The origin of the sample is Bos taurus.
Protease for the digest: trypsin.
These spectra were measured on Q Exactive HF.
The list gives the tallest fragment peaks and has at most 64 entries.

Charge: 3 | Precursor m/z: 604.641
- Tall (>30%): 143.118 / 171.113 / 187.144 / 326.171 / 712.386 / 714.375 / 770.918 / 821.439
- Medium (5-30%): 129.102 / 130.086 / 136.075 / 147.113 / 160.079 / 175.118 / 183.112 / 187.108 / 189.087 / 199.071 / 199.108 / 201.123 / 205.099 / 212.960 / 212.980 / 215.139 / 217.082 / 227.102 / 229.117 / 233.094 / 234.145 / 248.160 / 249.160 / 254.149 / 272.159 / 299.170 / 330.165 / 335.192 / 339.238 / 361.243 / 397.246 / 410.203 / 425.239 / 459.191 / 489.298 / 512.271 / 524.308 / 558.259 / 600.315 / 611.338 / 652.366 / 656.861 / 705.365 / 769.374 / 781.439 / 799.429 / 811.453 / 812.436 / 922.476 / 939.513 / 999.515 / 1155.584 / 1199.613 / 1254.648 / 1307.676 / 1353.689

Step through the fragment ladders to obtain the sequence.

Precursor neutral mass is 1810.901 Da (m/z 604.641, charge state 3+).

Starting from water plus a proton (19.018), the y series reads from the C-terminus:
y1 147.113: +128.095 = K
y2 248.160: +101.047 = T
y3 361.243: +113.083 = L/I
y4 524.308: +163.065 = Y
y5 611.338: +87.030 = S
y6 712.386: +101.048 = T
y7 811.453: +99.067 = V
y8 939.513: +128.060 = Q
y10 1155.584: +216.071 = a gap (could be D + T, or E + S, in either order)
y11 1254.648: +99.064 = V
Gap from the last y ion to MH+: 557.26 = an unassigned stretch

b series, N-terminal end first, starting from the mass of a proton (1.007):
b2 233.094: +232.087 = a gap (could be M + T, in either order)
b4 459.191: +226.097 = a gap (could be E + P, in either order)
b5 558.259: +99.068 = V

Putting the steps together: <gap 232.087><gap 226.097>VV<gap 216.071>QVTSYLTK. This is not a full sequence. Leu and Ile weigh the same, so both are written L.

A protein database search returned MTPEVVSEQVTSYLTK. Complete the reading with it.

- MT: calculated 232.088, observed 232.087
- PE: calculated 226.095, observed 226.097
- SE: calculated 216.075, observed 216.071
Whole peptide: calculated 1810.902 Da, measured 1810.901.

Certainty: very high
Peak labels:
y6+: 712.39
int(PEV): 326.17
y7+: 811.45
y1+: 147.11
a2+: 205.10
b2+: 233.09
y5+: 611.34
y1-H2O+: 129.10
int(PEVV): 425.24
imm. Y: 136.08
y2+: 248.16
b5+: 558.26
b4+: 459.19
y1-NH3+: 130.09
y8+: 939.51
y4+: 524.31
y8-NH3+: 922.48
y3+: 361.24
y11+: 1254.65
int(PEVVS): 512.27
y10+: 1155.58